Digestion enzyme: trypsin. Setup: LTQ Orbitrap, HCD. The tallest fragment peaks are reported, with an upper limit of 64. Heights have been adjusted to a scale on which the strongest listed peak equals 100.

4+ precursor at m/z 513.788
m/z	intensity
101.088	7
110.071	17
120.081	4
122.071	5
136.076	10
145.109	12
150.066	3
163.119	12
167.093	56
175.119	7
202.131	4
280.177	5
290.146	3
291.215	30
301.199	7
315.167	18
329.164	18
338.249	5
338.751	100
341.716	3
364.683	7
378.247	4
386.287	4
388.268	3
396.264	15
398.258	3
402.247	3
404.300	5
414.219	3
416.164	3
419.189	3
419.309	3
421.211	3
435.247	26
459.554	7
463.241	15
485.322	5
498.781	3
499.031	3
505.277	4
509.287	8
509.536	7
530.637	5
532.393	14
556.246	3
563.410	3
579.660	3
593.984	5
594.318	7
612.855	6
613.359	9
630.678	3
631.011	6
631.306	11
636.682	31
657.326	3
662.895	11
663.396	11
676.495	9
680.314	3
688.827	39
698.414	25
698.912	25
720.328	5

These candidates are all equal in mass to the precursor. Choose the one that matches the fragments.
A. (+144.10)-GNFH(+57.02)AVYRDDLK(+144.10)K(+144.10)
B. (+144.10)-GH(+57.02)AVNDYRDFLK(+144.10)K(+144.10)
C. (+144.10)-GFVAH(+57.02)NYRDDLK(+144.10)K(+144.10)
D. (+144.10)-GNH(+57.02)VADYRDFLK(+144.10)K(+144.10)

Choose A, (+144.10)-GNFH(+57.02)AVYRDDLK(+144.10)K(+144.10). Matched b and y ion counts: 20 for A, 7 for B, 12 for C and 8 for D.

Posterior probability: 0.90
Marked peaks: 338.751 is y3++, 688.827 is b10++, 291.215 is y1, 435.247 is a3, 698.912 is y9++ M+1, 698.414 is y9++, 329.164 is b4++, 110.071 is immonium H, 396.264 is y4++, 463.241 is b3, 145.109 is whole tag, 663.396 is y8++ M+1, 662.895 is y8++, 631.306 is b9++, 136.076 is immonium Y, 613.359 is y7++, 676.495 is y3, 509.287 is parent-H2O++++, 459.554 is b10+++, 509.536 is parent-NH3++++, 364.683 is b5++, 530.637 is y10+++, 202.131 is b1, 386.287 is internal LK(+144.10), 120.081 is immonium F, 414.219 is b6++, 680.314 is b10-NH3++, 563.410 is y2, 579.660 is y11+++, 657.326 is b4, 421.211 is b9+++